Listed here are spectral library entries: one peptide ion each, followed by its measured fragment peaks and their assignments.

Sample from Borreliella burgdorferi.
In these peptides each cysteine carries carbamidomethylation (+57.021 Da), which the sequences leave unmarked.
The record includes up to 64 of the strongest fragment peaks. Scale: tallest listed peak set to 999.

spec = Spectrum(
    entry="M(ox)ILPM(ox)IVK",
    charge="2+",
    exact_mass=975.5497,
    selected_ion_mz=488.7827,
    ions=[
    (84.081,166,"imm K-NH3"),
    (86.097,316,"imm L/I"),
    (102.055,40),
    (112.087,12),
    (120.081,19),
    (129.102,277,"y1-H2O"),
    (130.050,11),
    (130.086,290,"y1-NH3"),
    (147.113,479,"y1"),
    (157.109,18),
    (175.119,12),
    (178.210,22),
    (228.171,30,"y2-H2O"),
    (231.135,28),
    (233.132,39,"a2"),
    (245.132,12),
    (246.182,200,"y2"),
    (261.127,19,"b2"),
    (262.140,34),
    (295.657,11),
    (309.654,33),
    (326.160,17),
    (342.189,23),
    (352.199,12),
    (359.266,28,"y3"),
    (461.263,23),
    (472.230,13),
    (480.271,30,"precursor-NH3++"),
    (554.257,22),
    (590.305,79,"a5"),
    (601.275,54),
    (618.300,999,"b5"),
    (651.310,26),
    (686.364,12),
    (703.390,248,"a6"),
    (714.358,42),
    (715.377,11),
    (730.399,29),
    (731.385,791,"b6"),
    (785.430,22),
    (802.458,403,"a7"),
    (813.427,17),
    (830.452,336,"b7"),
    (847.478,29),
    (848.470,27)
]
)
Reliability: fairly high